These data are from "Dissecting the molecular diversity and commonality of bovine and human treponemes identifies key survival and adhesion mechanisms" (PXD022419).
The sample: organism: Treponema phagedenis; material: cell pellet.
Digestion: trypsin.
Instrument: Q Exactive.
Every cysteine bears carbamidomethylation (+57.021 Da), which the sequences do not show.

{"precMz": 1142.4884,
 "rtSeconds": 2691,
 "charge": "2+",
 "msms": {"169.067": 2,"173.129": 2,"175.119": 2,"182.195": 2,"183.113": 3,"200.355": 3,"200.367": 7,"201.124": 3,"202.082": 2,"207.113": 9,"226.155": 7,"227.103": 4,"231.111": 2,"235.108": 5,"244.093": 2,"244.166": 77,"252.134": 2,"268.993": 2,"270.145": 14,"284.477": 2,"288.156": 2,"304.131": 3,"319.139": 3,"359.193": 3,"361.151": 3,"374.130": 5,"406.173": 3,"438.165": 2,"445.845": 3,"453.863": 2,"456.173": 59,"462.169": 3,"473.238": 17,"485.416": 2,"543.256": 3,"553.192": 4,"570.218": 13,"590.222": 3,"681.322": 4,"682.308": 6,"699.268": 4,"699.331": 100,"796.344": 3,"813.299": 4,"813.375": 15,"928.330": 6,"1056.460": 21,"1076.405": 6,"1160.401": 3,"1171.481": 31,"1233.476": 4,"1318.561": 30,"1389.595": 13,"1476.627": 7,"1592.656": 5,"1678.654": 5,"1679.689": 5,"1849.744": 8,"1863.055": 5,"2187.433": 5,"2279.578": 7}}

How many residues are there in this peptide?
Residues: 21.

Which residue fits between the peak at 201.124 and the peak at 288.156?
A residue mass of 87.032, that of serine (S), matches the observed gap of 87.032.

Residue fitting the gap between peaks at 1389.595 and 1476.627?
It works out to 87.032, which fits serine (S) (residue mass 87.032).

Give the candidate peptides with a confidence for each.
* LSSFGNSDSAFDNENPENDPK: 99%

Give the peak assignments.
244.166	y2
359.193	y3
473.238	y4
699.331	y6
813.375	y7
1056.460	y9
1171.481	y10
1318.561	y11
1389.595	y12
1476.627	y13
1849.744	y17
201.124	b2
288.156	b3
226.155	y2-H2O
681.322	y6-H2O
682.308	y6-NH3
183.113	b2-H2O
270.145	b3-H2O
173.129	a2
202.082	int(NS)
207.113	int(SF-CO)
227.103	int(PE)
235.108	int(SF)
244.093	int(NE)
319.139	int(FGN)
374.130	int(GNSD)
406.173	int(SFGN)
456.173	int(PEND)

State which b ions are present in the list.
b2 and b3.

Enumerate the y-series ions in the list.
y2, y3, y4, y6, y7, y9, y10, y11, y12, y13 and y17.

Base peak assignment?
m/z 699.331 represents y6, namely the last 6 residues (PENDPK), charge 1+.